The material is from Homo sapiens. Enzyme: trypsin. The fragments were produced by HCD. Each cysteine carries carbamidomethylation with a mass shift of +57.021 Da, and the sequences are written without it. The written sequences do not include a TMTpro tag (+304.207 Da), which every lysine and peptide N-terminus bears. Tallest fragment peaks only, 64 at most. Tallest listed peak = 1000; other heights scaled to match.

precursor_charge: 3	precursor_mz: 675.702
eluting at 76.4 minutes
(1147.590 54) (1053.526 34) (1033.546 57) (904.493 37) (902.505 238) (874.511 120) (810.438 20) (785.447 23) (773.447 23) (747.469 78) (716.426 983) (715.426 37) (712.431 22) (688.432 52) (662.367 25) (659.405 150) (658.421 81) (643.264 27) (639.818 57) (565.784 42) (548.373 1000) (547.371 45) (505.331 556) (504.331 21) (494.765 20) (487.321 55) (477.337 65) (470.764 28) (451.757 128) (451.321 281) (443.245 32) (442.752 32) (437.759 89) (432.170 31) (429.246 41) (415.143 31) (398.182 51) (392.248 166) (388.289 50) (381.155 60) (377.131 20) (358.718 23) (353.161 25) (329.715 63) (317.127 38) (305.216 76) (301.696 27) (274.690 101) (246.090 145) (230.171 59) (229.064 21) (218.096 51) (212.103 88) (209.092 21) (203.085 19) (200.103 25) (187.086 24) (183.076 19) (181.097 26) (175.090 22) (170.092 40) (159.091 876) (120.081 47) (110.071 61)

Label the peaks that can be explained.
y1+ 451.321, y2+ 548.373, y2++ 274.690, y4+ 747.469, b1+ 392.248, b2+ 505.331, b4+ 716.426, b5+ 902.505, b6+ 1033.546, b7+ 1147.590, y3-H2O+ 658.421, y3-NH3+ 659.405, b2-H2O+ 487.321, a2+ 477.337, a4+ 688.432, a5+ 874.511, internal MA-CO 175.090, internal AQ 200.103, internal MA 203.085, internal PN 212.103, internal MN-CO 218.096, internal MN 246.090, internal NMA 317.127, internal MNM 377.131, internal PNW 398.182, internal NWM 432.170, internal PNWMN 643.264, Imm-W 159.091, tag ion 305.216

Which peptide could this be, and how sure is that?
SLPNWMNMAQPK [confident, 99%]

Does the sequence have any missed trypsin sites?
No, none.

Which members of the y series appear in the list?
y1, y2 and y4.

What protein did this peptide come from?
Exocyst complex component 4 (EXOC4, Q96A65), residues 651 to 662.

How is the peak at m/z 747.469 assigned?
What appears at m/z 747.469 is y4+, namely the last 4 residues (AQPK), charge 1+.